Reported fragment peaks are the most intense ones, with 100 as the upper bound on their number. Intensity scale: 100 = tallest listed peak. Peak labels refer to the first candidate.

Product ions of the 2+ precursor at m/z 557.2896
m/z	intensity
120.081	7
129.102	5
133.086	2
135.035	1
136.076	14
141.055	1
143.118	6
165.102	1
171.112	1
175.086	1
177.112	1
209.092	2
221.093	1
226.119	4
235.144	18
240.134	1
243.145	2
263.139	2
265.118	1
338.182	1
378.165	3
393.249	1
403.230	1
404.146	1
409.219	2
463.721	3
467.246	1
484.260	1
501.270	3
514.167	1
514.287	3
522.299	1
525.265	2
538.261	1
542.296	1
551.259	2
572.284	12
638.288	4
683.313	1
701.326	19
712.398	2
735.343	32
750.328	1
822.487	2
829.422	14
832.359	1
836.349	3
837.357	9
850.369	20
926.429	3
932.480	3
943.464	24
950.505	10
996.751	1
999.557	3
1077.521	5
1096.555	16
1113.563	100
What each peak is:
338.182 → y(2)
572.284 → y(4)
701.326 → y(5)
829.422 → y(6)
943.464 → y(7)
171.112 → b(2)
542.296 → b(5)
683.313 → y(5)-H2O
926.429 → y(7)-NH3
463.721 → y(7)-NH3 2+
525.265 → b(5)-NH3
263.139 → b(5)-NH3 2+
143.118 → a(2)
1113.563 → parent
120.081 → imm(F)
136.076 → imm(Y)
Rank 1: GLNKESFRY
Estimated probability: 99%
Other candidates: n/a
Modifications: none
Formula: C50H76N14O15
Precursor mass error: +2.9 ppm
Intensity explained: 54%
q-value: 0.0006
Protein match: Lysine-specific demethylase 9 (RSBN1, Q5VWQ0)
Location: 303-311
Order not fixed by the main ion series: G1-L2, S6-F7, R8-Y9
Apparently also in the isolation window: YVDPSGGDRF (2+), giving b(3) 378.165, y(5) 551.259, y(6) 638.288, y(7) 735.343, y(8) 850.369

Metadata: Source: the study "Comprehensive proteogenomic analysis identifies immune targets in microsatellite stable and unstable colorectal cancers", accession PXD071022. The biological source of the sample is Homo sapiens. Sample conditions: material: primary tumor tissue (colon); clinical group: mucinous adenocarcinoma; extract: HLA class I peptides (W6/32 immunoprecipitation). The peptides under study were measured in the absence of a protease digestion step. Spectrometer: Orbitrap Ascend.